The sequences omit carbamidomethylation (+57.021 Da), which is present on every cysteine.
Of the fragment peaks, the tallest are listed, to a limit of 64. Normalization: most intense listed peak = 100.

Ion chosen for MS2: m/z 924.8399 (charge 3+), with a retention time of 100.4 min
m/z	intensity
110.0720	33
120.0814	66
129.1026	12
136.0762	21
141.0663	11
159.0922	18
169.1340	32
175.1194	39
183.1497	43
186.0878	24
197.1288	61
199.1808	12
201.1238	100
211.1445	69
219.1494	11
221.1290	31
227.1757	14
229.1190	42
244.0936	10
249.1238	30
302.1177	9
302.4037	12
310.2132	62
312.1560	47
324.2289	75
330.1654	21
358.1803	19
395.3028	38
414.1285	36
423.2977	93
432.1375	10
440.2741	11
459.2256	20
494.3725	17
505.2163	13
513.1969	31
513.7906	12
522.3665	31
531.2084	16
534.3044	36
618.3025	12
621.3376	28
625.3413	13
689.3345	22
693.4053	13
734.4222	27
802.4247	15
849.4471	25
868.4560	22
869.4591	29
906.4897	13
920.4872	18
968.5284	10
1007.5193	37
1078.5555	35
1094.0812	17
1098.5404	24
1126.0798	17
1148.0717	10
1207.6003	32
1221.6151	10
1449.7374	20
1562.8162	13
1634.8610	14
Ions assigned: 423.2977 -> b4; 324.2289 -> internal PII; 310.2132 -> b3; 197.1288 -> b2; 175.1194 -> y1; 395.3028 -> a4; 1007.5193 -> y9; 534.3044 -> y4; 1078.5555 -> y10; 169.1340 -> a2; 1207.6003 -> y11; 522.3665 -> b5; 621.3376 -> y5; 734.4222 -> y6; 849.4471 -> y7; 689.3345 -> internal PIM(+15.99)M(+15.99)LA; 136.0762 -> imm. Y; 1449.7374 -> y12; 358.1803 -> internal PIM(+15.99); 920.4872 -> y8; 494.3725 -> a5; 1094.0812 -> y19-CH4SO^2+; 1126.0798 -> y19^2+; 1562.8162 -> y13; 505.2163 -> internal PIM(+15.99)M(+15.99); 618.3025 -> internal PIM(+15.99)M(+15.99)L
Top hit: VPIIVPIM(+15.99)M(+15.99)LAIK(+114.04)EASADLSPYVR
Match probability: 99%
PTMs: oxidation on M8, oxidation on M9 and a diglycine remnant of ubiquitin on K13
Molecular formula: C125H210N30O36S2
Calculated monoisotopic mass: 2771.4965 Da
Mass error: +0.5 ppm
Cleavages seen: 15 of 23
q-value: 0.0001
Measured neutral mass: 2771.498 Da
Order not shown by the fragments: V1-P2, P6-A11, P21-V23

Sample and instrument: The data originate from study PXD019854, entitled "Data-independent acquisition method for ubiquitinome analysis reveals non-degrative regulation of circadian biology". In terms of species, the sample is from Homo sapiens. Proteolysis: trypsin. Instrument: Q Exactive; fragmentation: HCD.